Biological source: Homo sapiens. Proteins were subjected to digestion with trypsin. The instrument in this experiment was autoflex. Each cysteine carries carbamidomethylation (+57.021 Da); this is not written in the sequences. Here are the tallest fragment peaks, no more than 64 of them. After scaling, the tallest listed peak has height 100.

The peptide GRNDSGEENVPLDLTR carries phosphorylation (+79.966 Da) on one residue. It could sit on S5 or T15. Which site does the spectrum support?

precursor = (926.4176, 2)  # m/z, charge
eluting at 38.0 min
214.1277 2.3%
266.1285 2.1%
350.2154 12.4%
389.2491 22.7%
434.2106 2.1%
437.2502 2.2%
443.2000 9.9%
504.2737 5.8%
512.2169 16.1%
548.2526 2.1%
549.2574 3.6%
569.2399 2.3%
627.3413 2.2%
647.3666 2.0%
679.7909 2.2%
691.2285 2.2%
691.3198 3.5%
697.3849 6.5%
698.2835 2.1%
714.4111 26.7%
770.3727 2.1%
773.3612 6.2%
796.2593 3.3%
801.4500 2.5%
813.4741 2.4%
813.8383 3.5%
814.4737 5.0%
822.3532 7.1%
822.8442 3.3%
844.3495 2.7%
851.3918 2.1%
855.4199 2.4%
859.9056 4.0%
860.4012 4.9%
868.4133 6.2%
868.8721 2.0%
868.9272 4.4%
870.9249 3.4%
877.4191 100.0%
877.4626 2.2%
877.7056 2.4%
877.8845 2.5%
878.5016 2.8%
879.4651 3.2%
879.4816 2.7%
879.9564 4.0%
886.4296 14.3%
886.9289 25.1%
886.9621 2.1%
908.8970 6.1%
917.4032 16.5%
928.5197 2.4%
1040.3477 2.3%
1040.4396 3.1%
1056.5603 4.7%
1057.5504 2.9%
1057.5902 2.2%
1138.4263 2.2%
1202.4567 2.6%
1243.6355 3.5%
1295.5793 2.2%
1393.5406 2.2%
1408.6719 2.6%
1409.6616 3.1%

The modification resides on S5; written in full, GRNDS[Phospho]GEENVPLDLTR. Ion evidence (y3 at 389.2491, y4 at 504.2737 and y6 at 714.4111) fits S5, not T15.

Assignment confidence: almost certain
Annotated peaks: precursor-H3PO4²⁺ (877.4191); y6 (714.4111); y3 (389.2491); precursor-H2O²⁺ (917.4032); b5-H3PO4 (512.2169); b4 (443.2000); y6-NH3 (697.3849); y4 (504.2737); y9 (1056.5603); b7 (796.2593); b10-H3PO4 (1040.4396); y7 (813.4741); b2 (214.1277); b6-H3PO4 (569.2399); b10 (1138.4263); b7-H3PO4 (698.2835)